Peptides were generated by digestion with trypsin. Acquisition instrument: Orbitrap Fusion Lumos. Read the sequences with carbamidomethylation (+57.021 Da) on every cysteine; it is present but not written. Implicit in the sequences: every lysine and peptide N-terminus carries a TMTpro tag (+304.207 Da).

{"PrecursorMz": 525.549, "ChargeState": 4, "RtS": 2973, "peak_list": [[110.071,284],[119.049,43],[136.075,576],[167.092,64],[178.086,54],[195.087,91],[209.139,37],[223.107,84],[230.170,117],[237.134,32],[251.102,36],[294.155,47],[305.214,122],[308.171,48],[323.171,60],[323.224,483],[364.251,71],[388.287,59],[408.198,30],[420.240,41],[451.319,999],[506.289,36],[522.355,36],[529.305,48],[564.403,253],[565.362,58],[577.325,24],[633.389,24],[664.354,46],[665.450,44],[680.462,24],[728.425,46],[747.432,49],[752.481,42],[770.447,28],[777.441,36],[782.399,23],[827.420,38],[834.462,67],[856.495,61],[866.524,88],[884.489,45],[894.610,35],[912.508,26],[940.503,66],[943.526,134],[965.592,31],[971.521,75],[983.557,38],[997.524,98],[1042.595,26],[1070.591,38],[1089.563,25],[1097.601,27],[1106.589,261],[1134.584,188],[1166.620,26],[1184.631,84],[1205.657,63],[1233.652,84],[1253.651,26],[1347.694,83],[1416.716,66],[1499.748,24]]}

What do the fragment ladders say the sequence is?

The neutral mass calculated from the precursor m/z 525.549 and charge 4+ is 2098.167 Da.

We read the y series from the C-terminus, starting from water plus a proton (19.018):
y1 451.319: +432.301 = K(+304.21)
y2 564.403: +113.084 = L/I
y3 665.450: +101.047 = T
y4 752.481: +87.031 = S
y5 866.524: +114.043 = N
y6 965.592: +99.068 = V
Last y ion to MH+: 1133.58 = an unresolved gap

For the b series, read from the N-terminus and start from a proton (1.007):
b(n) 827.420: +826.413 = an unresolved gap
b(n) 940.503: +113.083 = L/I
b(n) 997.524: +57.021 = G
b(n) 1134.584: +137.060 = H
b(n) 1233.652: +99.068 = V
b(n) 1347.694: +114.042 = N

Partial sequence: [gap 826.413]LGHVNSTLK. L stands for leucine or isoleucine, which have the same mass.

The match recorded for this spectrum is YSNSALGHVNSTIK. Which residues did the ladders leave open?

826.413 Da is (tmtpro)-YSNSA, whose residues add up to 826.415.
The whole peptide comes to 2098.167 Da, against 2098.167 measured.

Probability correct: 0.99
Annotated peaks: 110.071 = Imm-H; 136.075 = Imm-Y; 167.092 = internal GH-CO; 195.087 = internal GH; 209.139 = internal HV-CO; 237.134 = internal HV; 294.155 = internal GHV; 305.214 = cleaved tag; 308.171 = internal LGH; 408.198 = internal GHVN; 451.319 = y1; 564.403 = y2; 665.450 = y3; 752.481 = y4; 827.420 = b5; 866.524 = y5; 912.508 = a6; 940.503 = b6; 965.592 = y6; 997.524 = b7; 1106.589 = a8; 1134.584 = b8; 1205.657 = a9; 1233.652 = b9; 1347.694 = b10; 1416.716 = b11-H2O